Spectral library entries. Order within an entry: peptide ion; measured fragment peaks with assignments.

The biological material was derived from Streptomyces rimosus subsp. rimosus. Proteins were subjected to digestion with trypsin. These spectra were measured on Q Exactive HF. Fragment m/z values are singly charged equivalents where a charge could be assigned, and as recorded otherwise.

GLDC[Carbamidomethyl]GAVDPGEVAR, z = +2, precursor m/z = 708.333
{101.072, 297}
{110.072, 1171}
{115.087, 264}
{120.081, 228}
{129.103, 593}
{133.044, 340} C(cam) immonium
{133.061, 673}
{136.076, 296}
{143.118, 1520} a2
{155.083, 291} internal-PG
{158.092, 239} y1-17
{171.114, 958} b2
{173.129, 314}
{175.120, 1506} y1
{185.165, 253}
{191.082, 284}
{201.124, 684}
{215.102, 230} internal-VD
{227.103, 226}
{232.141, 320}
{242.078, 401}
{246.156, 277} y2
{248.070, 209} internal-DC[Carbamidomethyl]-28
{276.066, 343} internal-DC[Carbamidomethyl]
{279.135, 263}
{286.138, 614} b3
{289.098, 850} internal-C[Carbamidomethyl]GA
{298.140, 503}
{303.168, 387}
{310.175, 195}
{316.152, 504}
{333.087, 484} internal-DC[Carbamidomethyl]G
{345.226, 451} y3
{395.204, 231}
{404.125, 368} internal-DC[Carbamidomethyl]GA
{439.231, 289}
{467.160, 210}
{503.197, 274} b5
{574.230, 303} b6
{611.316, 275} y6-17
{628.344, 10000} y6
{644.311, 400}
{691.320, 266}
{699.361, 249}
{731.339, 315}
{743.370, 1761} y7
{752.304, 226}
{753.295, 323}
{754.293, 581}
{767.348, 223}
{803.403, 223}
{818.435, 372}
{842.441, 1453} y8
{852.366, 225}
{853.370, 385}
{913.472, 797} y9
{919.493, 283}
{970.500, 1720} y10
{997.393, 265}
{999.438, 915}
{1033.495, 446}
{1130.526, 595} y11
{1137.603, 225}
{1245.561, 268} y12
Estimated confidence: very strong, 99%

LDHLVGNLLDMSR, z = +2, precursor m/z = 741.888
{110.072, 10000} H immonium
{120.081, 2600}
{129.103, 1708}
{130.066, 1028}
{136.076, 3264}
{143.118, 1091}
{147.113, 925}
{156.077, 917}
{157.134, 1464}
{158.093, 975} y1-17
{159.092, 2971}
{169.134, 1102}
{171.114, 1032}
{173.129, 1185}
{175.119, 4758} y1
{185.165, 1244}
{186.088, 1467}
{195.089, 2288}
{197.129, 1683}
{199.109, 1062}
{201.124, 1268} a2
{215.139, 1260}
{223.156, 1388} internal-HL-28
{245.078, 1028}
{251.151, 1688} internal-HL
{253.093, 978} internal-DH
{256.165, 1057}
{263.107, 4990}
{274.188, 1838}
{285.156, 918} internal-GNL
{286.140, 1046}
{290.163, 1008}
{308.172, 1263}
{348.167, 1615} b3-18
{366.178, 8818} b3
{393.192, 2061} y3
{451.268, 1097} a4
{479.264, 2646} b4
{527.295, 928}
{726.353, 1619}
{733.385, 1311} precursor-17^2+
{757.436, 869}
{779.365, 1139}
{810.392, 1030}
{829.408, 1858}
{878.432, 1060}
{905.451, 8418} y8
{955.512, 1703}
{988.477, 925}
{997.432, 1089}
{1004.521, 9995} y9
{1012.503, 853}
{1018.552, 1693}
{1044.598, 898}
{1083.537, 1071}
{1089.593, 1674}
{1115.567, 1138}
{1117.609, 4285} y10
{1181.615, 2327}
{1254.668, 1603} y11
{1281.670, 991}
{1344.754, 2173}
{1463.815, 1786}
{1481.798, 6357}
Estimated confidence: very strong, 99%

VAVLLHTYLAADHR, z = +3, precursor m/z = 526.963
{110.072, 8955} H immonium
{120.081, 1238}
{129.103, 1737}
{130.087, 623}
{136.076, 1420} Y immonium
{141.103, 1058}
{143.118, 4690} a2
{147.113, 884}
{155.082, 662}
{157.134, 944} internal-LA-28
{169.097, 1116}
{171.113, 4016} b2
{171.150, 2583}
{173.092, 842}
{175.120, 3560} y1
{183.114, 629}
{185.130, 729} internal-LA
{185.165, 1367} internal-VL-28
{191.087, 573}
{197.130, 746}
{199.145, 983}
{201.124, 1128}
{213.160, 1036} internal-VL
{221.129, 611}
{229.119, 690}
{239.115, 1515} internal-HT
{240.136, 679}
{251.151, 1366} internal-LH
{263.139, 586}
{267.110, 2056}
{270.181, 617} b3
{284.197, 991} internal-AVL
{312.179, 10000} y2
{322.188, 784}
{348.167, 591}
{361.199, 1404}
{366.180, 902}
{427.264, 1554}
{442.279, 612}
{460.252, 568}
{490.242, 726}
{498.242, 657} y4
{501.316, 920}
{569.281, 1959} y5
{607.320, 1138}
{627.299, 2031}
{628.316, 625}
{651.311, 1644}
{682.366, 1390} y6
{685.442, 969}
{715.361, 678}
{742.329, 1313}
{754.372, 840}
{800.441, 741}
{813.361, 764}
{845.428, 2144} y7
{853.529, 1062}
{855.440, 1714}
{881.487, 696}
{946.476, 4106} y8
{1065.528, 1957} y9-18
{1083.537, 3875} y9
{1408.779, 640} y12
{1479.809, 627} y13
Estimated confidence: very strong, 99%